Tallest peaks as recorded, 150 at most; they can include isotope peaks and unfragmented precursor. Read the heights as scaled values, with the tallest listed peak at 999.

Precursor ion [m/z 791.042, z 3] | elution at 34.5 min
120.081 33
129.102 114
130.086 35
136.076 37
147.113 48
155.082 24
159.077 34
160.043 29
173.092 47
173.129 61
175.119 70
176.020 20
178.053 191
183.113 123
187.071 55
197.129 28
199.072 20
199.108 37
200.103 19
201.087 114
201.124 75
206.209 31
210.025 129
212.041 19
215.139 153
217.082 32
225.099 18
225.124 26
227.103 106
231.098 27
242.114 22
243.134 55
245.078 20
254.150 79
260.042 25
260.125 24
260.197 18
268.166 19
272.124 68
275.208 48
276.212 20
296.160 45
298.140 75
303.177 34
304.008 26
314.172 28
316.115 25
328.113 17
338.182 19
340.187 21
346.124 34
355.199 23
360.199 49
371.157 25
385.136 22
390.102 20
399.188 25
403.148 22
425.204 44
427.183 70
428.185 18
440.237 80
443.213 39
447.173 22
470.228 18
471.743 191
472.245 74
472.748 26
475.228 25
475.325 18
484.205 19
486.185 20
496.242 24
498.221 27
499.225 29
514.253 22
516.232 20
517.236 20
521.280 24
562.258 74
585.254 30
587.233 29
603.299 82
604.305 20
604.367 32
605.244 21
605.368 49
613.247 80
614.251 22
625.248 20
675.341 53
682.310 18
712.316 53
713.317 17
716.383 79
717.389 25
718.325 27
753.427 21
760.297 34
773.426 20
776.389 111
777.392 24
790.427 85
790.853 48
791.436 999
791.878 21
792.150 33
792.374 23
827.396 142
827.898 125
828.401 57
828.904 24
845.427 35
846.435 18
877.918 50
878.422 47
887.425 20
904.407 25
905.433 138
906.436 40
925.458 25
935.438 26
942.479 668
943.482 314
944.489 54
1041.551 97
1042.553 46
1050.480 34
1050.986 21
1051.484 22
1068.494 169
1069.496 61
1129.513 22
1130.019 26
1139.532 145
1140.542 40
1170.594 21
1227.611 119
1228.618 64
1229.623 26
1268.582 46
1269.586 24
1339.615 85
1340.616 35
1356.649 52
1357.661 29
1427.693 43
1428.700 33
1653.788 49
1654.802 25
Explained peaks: 175.119 [y1 +R] | 303.177 [y2 +Q] | 440.237 [y3 +H] | 603.299 [y4 +Y] | 716.383 [y5 +L] | 845.427 [y6 +E] | 942.479 [y7 +P] | 471.743 [y7²⁺] | 1041.551 [y8 +V] | 521.280 [y8²⁺] | 1170.594 [y9 +E] | 1227.611 [y10 +G] | 1356.649 [y11 +E] | 1427.693 [y12 +A] | 1653.788 [y14 +PE] | 827.396 [y14²⁺] | 877.918 [y15²⁺ +T] | 935.438 [y16²⁺ +D] | 1050.480 [y18²⁺ +TE] | 1129.513 [y20²⁺ +SA] | 201.124 [b2 +IS] | 718.325 [b7] | 925.458 [y7-NH3] | 183.113 [b2-H2O] | 254.150 [b3-H2O] | 355.199 [b4-H2O] | 173.129 [a2] | 155.082 [internal-AT-H2O] | 159.077 [internal-SA] | 173.092 [internal-AT] | 187.071 [internal-EG] | 197.129 [internal-VP] | 199.072 [internal-DT-H2O] | 199.108 [internal-TP] | 201.087 [internal-EA] | 215.139 [internal-EL-CO] | 217.082 [internal-DT] | 225.124 [internal-EL-H2O] | 227.103 [internal-PE] | 231.098 [internal-TE] | 242.114 [internal-SAT-H2O] | 243.134 [internal-EL] | 245.078 [internal-ED] | 260.125 [internal-SAT] | 298.140 [internal-PEA] | 316.115 [internal-EGE] | 328.113 [internal-TED-H2O] | 340.187 [internal-PEL] | 346.124 [internal-TED] | 399.188 [internal-TPEA] | 427.183 [internal-PEAE] | 447.173 [internal-TEDT] | 484.205 [internal-PEAEG] | 613.247 [internal-PEAEGE] | 136.076 [imm. Y] | 428.185 [internal-PEAE M+1] | 472.245 [y7²⁺ M+1] | 472.748 [y7²⁺ M+2] | 604.305 [y4 M+1] | 614.251 [internal-PEAEGE M+1] | 717.389 [y5 M+1] | 827.898 [y14²⁺ M+1] | 828.401 [y14²⁺ M+2] | 828.904 [y14²⁺ M+3] | 846.435 [y6 M+1] | 878.422 [y15²⁺ M+1] | 943.482 [y7 M+1] | 944.489 [y7 M+2] | 1042.553 [y8 M+1] | 1050.986 [y18²⁺ M+1] | 1051.484 [y18²⁺ M+2] | 1130.019 [y20²⁺ M+1] | 1228.618 [y10 M+1] | 1229.623 [y10 M+2] | 1357.661 [y11 M+1] | 1428.700 [y12 M+1] | 1654.802 [y14 M+1]
Call: ISATEDTPEAEGEVPELYHQR
How sure: very high, 99%
Modifications: none; Share of listed intensity explained: 54%; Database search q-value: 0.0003; Protein match: KIF-binding protein (KIFBP, Q96EK5); Residues: 286-306

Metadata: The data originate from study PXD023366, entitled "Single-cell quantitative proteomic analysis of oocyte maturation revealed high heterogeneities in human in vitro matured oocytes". Species: Homo sapiens. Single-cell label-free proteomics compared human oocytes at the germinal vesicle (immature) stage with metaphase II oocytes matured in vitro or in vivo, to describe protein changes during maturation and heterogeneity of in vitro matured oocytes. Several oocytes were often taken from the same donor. Proteolytic enzyme: trypsin. Measured on Q Exactive HF (HCD).